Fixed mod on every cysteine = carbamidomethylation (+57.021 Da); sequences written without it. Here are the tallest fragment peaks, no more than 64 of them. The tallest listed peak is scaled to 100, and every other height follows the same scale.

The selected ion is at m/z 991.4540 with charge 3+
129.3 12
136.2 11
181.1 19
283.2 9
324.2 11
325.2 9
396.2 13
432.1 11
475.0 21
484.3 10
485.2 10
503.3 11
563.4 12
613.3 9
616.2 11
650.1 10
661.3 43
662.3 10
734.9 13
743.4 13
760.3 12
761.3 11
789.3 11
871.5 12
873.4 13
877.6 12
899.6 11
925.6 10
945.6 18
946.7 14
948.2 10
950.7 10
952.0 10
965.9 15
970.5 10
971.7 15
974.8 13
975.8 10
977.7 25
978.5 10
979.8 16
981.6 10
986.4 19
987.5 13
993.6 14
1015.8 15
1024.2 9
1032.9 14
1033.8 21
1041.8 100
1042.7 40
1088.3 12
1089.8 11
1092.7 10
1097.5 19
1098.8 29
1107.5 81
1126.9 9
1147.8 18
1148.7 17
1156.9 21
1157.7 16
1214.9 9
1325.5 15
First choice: (carb)-SDDNWVMPGKNYDSNNFSDLKQINK (0.35)
Marked peaks:
m/z 136.2: imm. Y
m/z 475.0: b4
m/z 484.3: y4-H2O
m/z 613.3: y5-NH3
m/z 661.3: b5
m/z 662.3: b5+i
m/z 743.4: y6
m/z 760.3: b6
m/z 873.4: b7-H2O
m/z 945.6: y8
m/z 946.7: y8+i
m/z 1041.8: y18^2
m/z 1092.7: y9
m/z 1107.5: y19^2
m/z 1156.9: y20^2

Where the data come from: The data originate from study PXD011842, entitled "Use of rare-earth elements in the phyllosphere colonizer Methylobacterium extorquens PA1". Biological source: Methylorubrum extorquens PA1. Sample details: strain: PA1; material: bacterial cells; setting: in planta (Arabidopsis thaliana phyllosphere). For digestion, trypsin was used. The instrument was Orbitrap Fusion, and the fragmentation method was HCD. Fragment tolerance: 0.5 m/z.